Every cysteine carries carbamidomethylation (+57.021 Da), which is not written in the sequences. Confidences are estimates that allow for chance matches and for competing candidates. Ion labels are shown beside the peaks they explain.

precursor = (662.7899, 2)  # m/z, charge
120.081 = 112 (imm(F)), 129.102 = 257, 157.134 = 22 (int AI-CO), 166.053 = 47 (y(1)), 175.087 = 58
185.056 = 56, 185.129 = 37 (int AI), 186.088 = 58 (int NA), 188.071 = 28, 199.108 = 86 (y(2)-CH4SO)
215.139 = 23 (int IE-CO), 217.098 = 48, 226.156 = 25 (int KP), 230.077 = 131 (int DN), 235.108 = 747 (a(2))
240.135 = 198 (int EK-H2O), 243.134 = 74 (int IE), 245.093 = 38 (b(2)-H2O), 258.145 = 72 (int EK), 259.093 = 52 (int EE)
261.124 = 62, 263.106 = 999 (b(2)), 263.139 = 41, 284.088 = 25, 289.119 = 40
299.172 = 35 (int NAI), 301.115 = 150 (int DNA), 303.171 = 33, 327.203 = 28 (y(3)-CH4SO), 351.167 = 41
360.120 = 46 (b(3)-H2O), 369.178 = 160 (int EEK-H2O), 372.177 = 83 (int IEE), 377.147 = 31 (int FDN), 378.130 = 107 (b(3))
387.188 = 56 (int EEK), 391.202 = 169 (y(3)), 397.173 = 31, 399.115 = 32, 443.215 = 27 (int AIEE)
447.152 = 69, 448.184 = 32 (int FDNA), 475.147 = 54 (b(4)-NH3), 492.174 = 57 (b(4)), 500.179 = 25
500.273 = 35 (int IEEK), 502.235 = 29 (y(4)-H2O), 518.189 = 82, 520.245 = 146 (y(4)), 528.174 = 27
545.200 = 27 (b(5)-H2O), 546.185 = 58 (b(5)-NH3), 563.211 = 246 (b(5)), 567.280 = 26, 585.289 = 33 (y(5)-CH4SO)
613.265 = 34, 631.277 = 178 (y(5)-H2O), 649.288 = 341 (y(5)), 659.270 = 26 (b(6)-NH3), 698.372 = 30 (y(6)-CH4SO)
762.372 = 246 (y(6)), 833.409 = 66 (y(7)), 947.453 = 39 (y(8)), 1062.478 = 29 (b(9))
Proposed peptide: DFDNAIEEKPM(ox) (99%)
Mods: oxidation on M11
Precursor error: -0.0 ppm
Cleavages seen: 9 of 10
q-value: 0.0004
Protein match: Probable rRNA-processing protein EBP2 homolog (C18A3.3, Q09958)
Position in protein: 33-43
Neutral mass: 1323.565 Da
Stretches of unproven order: D1-F2

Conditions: Organism of origin: Caenorhabditis elegans. Sample conditions: strain: syp-4::ha(ie29); gfp::cosa-1(meIs8); genotype: HA-tagged SYP-4, GFP-tagged COSA-1; material: meiotic nuclei from germline; time: young adult (48 hours after L1); medium: peptone-enriched nematode growth medium with E. coli OP50; treatment: bait: anti-HA antibody (SYP-4::HA); extract: anti-HA immunoprecipitation, in-gel digestion. Proteins were cut into peptides with chymotrypsin.